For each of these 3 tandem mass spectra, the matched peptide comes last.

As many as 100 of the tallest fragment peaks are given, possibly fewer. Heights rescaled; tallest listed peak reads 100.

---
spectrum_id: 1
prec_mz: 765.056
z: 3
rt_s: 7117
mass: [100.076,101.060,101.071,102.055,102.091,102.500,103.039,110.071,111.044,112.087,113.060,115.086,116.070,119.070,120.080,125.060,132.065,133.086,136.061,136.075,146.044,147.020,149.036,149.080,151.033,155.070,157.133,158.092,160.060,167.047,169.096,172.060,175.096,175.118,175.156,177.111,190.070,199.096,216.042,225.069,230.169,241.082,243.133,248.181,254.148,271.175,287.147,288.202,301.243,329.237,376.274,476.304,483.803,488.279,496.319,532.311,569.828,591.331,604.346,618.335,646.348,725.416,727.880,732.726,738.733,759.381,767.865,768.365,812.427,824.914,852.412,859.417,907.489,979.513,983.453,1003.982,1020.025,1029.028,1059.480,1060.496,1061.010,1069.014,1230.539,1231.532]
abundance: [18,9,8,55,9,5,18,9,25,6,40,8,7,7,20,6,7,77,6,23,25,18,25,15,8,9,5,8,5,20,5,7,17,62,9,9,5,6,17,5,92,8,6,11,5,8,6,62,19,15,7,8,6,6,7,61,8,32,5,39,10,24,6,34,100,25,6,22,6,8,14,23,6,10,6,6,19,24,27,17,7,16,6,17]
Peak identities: 102.06: imm E | 112.09: imm R-NH3 | 120.08: imm F | 136.08: imm Y | 158.09: y1-NH3+ | 175.12: y1+ | 216.04: imm Y(ph) | 230.17: tag ion | 271.18: y2-NH3+ | 288.20: y2+ | 301.24: a1+ | 329.24: b1+ | 476.30: b2+ | 488.28: y4+ | 532.31: b5++ | 591.33: b3+ | 646.35: y6+ | 759.38: parent-NH3+++ | 767.87: b9++ | 859.42: b11-NH3++ | 1059.48: y9+ | 1230.54: y11+
ID: [TMT6plex]-VFDK[TMT6plex]DGNGY[Phospho]ISAAELR
Conf.: near certain

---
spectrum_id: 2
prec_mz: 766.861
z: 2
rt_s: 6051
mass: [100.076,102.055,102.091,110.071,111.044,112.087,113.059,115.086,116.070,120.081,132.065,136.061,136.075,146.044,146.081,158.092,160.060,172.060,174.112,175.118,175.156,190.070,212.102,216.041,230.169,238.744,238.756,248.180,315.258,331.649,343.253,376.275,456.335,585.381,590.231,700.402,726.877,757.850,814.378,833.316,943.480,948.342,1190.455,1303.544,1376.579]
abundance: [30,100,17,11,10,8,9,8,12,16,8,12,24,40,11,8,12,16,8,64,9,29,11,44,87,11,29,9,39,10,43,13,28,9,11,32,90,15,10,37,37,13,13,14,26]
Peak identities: 102.06: imm E | 112.09: imm R-NH3 | 136.08: imm Y | 158.09: y1-NH3+ | 175.12: y1+ | 216.04: imm Y(ph) | 230.17: tag ion | 315.26: a1+ | 343.25: b1+ | 456.34: b2+ | 585.38: b3+ | 590.23: y4+ | 700.40: b4+ | 757.85: parent-H2O++ | 833.32: y6+ | 943.48: b6+ | 948.34: y7+ | 1190.46: y9+
ID: [TMT6plex]-LIEDNEY[Phospho]TAR
Conf.: very likely
Runners-up: [TMT6plex]-IIEDNEY[Phospho]TAR - long shot
These differ only by I and L, which have the same mass.

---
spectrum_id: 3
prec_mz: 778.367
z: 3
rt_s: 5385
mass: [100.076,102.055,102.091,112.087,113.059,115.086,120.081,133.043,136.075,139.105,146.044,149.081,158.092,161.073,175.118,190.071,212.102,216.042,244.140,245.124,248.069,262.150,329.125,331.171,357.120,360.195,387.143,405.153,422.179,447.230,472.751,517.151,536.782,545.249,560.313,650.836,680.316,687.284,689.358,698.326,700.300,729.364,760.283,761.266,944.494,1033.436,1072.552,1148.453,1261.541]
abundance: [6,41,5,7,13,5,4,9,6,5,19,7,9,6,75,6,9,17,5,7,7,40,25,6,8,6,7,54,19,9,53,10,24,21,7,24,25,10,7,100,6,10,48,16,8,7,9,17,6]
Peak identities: 102.06: imm E | 112.09: imm R-NH3 | 136.08: imm Y | 158.09: y1-NH3+ | 175.12: y1+ | 216.04: imm Y(ph) | 360.20: y4+ | 447.23: y5+ | 472.75: b7++ | 536.78: b8++ | 560.31: y6+ | 650.84: b10++ | 689.36: y7+ | 944.49: b7+ | 1033.44: y9+ | 1072.55: b8+ | 1148.45: y10+ | 1261.54: y11+
ID: [TMT6plex]-RIEGSGDQIDTY[Phospho]ELSGGAR
Conf.: near certain

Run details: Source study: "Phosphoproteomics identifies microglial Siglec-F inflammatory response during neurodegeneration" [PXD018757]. Sample origin: Mus musculus. Experimental condition: method: TMT labelled, phosphopeptide enrichment, LC-MS/MS; extract: phosphotyrosine enrichment. The peptides result from digestion with trypsin. Ion dissociation was performed by HCD.